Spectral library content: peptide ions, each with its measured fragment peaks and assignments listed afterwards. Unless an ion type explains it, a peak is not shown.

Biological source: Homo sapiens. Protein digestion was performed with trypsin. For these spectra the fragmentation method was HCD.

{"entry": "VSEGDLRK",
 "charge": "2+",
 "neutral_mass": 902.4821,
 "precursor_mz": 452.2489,
 "mz_array": [129.103, 130.087, 147.113, 159.113, 169.097, 187.108, 189.087, 199.072, 217.082, 294.678, 298.140, 303.215, 350.193, 359.198, 393.711, 402.714, 416.298, 443.240, 531.329, 570.339, 588.347, 699.378, 717.389, 786.412, 804.420],
 "intensity_array": [7, 2, 6, 30, 9, 23, 10, 4, 9, 4, 8, 2, 17, 12, 4, 70, 53, 8, 4, 1, 55, 8, 64, 10, 100],
 "label": ["y1-H2O", "y1-NH3", "y1", "a2", "b2-H2O", "b2", "internal SE-CO", "internal SE-H2O", "internal SE", "y5²⁺", "b3-H2O", "y2", "y6-H2O²⁺", "y6²⁺", "y7-H2O²⁺", "y7²⁺", "y3", "precursor-H2O²⁺", "y4", "y5-H2O", "y5", "y6-H2O", "y6", "y7-H2O", "y7"]}
Probability: 99%